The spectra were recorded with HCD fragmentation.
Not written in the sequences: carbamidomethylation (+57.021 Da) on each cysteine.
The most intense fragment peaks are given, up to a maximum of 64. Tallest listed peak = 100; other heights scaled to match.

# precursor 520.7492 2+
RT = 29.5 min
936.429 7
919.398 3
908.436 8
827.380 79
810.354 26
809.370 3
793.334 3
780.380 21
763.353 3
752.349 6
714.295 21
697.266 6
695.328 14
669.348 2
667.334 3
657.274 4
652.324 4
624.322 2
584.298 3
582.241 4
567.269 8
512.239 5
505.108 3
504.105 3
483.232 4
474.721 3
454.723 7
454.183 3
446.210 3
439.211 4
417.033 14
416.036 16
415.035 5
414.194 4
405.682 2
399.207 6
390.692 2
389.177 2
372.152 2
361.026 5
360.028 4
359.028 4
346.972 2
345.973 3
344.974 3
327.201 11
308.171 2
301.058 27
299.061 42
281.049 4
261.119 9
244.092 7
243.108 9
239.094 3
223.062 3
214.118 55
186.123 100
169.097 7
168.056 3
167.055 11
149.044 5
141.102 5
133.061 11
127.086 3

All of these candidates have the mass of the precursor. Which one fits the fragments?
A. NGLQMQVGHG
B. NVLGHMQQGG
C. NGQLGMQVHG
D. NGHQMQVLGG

Answer: B
b and y ions that find a matching peak: 1 for A, 15 for B, 1 for C and 4 for D.

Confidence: 99%
Marked peaks: {"133.061": "y2", "186.123": "a2", "214.118": "b2", "243.108": "y3-H2O", "244.092": "y3-NH3", "261.119": "y3", "308.171": "internal LGH", "327.201": "b3", "372.152": "y4-NH3", "389.177": "y4", "390.692": "b7^2+", "405.682": "y8-NH3^2+", "414.194": "y8^2+", "439.211": "internal LGHM", "446.210": "b8-NH3^2+", "454.183": "internal GHMQ", "454.723": "b8^2+", "474.721": "b9-NH3^2+", "483.232": "b9^2+", "512.239": "prec-NH3^2+", "624.322": "a6", "652.324": "b6", "657.274": "y6", "697.266": "y7-NH3", "714.295": "y7", "763.353": "b7-NH3", "780.380": "b7", "810.354": "y8-NH3", "827.380": "y8", "908.436": "b8"}